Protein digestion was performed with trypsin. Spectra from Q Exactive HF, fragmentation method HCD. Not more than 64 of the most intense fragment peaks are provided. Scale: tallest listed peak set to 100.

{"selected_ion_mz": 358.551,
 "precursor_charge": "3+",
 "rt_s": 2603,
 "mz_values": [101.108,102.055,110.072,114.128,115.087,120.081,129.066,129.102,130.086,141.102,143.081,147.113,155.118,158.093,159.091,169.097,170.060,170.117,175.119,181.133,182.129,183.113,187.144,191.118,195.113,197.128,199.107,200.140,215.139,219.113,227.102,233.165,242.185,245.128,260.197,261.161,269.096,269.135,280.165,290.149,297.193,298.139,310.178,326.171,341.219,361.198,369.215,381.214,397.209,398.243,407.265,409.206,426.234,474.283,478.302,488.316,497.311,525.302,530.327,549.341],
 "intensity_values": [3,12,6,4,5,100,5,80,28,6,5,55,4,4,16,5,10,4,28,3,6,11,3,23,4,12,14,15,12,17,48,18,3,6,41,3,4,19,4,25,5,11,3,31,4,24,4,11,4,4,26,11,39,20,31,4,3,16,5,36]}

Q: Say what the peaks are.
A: y(1) +K at 147.113, y(2) +L at 260.197, y(3) +F at 407.265, y(4) +A at 478.302, y(5) +A at 549.341, b(2) +KA at 200.140, b(3) +P at 297.193, b(4) +E at 426.234, b(5) +V at 525.302, y(1)-H2O at 129.102, y(1)-NH3 at 130.086, y(2)-H2O at 242.185, b(2)-H2O at 182.129, b(2)-NH3 at 183.113, b(3)-NH3 at 280.165, b(4)-NH3 at 409.206, a(1) at 101.108, a(5) at 497.311, internal AA-CO at 115.087, internal AP-CO at 141.102, internal AA at 143.081, internal AP at 169.097, internal AF-CO at 191.118, internal PE-CO at 199.107, internal AF at 219.113, internal PE at 227.102, internal FL-CO at 233.165, internal FL at 261.161, internal AAF at 290.149, internal APE at 298.139, internal PEV at 326.171, internal APEV at 397.209, immonium E at 102.055, immonium F at 120.081

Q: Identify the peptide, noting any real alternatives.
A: KAPEVAAFLK, very high, 99%

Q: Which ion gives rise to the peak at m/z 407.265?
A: You are looking at y(3) at m/z 407.265, which corresponds to the last 3 residues (FLK), charge 1+.

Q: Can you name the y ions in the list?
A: y1, y2, y3, y4 and y5.

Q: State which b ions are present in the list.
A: b2, b3, b4 and b5.

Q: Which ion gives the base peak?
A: m/z 120.081 is immonium F: the immonium ion of phenylalanine.